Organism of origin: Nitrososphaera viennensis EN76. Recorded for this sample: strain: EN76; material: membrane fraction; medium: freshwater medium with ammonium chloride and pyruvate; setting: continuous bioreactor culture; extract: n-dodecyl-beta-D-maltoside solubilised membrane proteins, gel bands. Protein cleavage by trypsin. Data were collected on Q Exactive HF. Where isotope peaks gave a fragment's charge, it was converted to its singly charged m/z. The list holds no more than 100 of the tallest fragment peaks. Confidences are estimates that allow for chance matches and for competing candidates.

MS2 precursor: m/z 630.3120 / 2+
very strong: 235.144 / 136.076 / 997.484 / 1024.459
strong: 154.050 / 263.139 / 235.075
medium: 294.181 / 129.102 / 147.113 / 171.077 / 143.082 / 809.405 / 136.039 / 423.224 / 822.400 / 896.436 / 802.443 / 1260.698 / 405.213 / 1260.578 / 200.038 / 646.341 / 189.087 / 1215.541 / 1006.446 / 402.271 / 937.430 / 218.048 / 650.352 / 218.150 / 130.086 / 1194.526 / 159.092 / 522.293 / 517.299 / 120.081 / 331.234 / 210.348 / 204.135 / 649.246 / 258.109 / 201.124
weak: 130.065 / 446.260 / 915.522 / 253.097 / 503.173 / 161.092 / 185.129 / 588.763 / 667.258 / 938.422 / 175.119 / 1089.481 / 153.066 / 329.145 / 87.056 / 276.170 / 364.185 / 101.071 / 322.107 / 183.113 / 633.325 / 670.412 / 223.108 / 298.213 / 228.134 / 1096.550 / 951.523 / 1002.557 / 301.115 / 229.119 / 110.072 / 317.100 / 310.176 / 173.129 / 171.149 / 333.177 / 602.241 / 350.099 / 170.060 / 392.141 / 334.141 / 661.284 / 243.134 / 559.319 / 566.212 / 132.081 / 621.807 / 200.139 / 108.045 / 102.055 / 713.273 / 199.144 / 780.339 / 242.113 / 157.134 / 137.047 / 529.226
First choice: YVTSYEDALAK
Assignment confidence: firm, 99%
Mods: none | Molecular formula: C57H86N12O20 | Precursor mass error: +1.0 ppm | Matched intensity: 52% | Protein: Copper resistance protein CopC/CopD (NVIE_014300, A0A060HK45) | Taxon: Nitrososphaera viennensis | Order not shown by the fragments: none
Fragment annotation: 102.055 immonium E; 129.102 y1-H2O; 130.086 y1-NH3; 136.076 immonium Y; 147.113 y1; 157.134 int. AL-CO; 161.092 int. TS-CO; 171.077 int. TS-H2O; 185.129 int. AL; 189.087 int. TS; 200.139 y2-H2O; 201.124 y2-NH3; 218.150 y2; 235.144 a2; 263.139 b2; 331.234 y3; 364.185 b3; 402.271 y4; 517.299 y5; 646.341 y6; 809.405 y7; 896.436 y8; 997.484 y9; 1024.459 b9-H2O; 1096.550 y10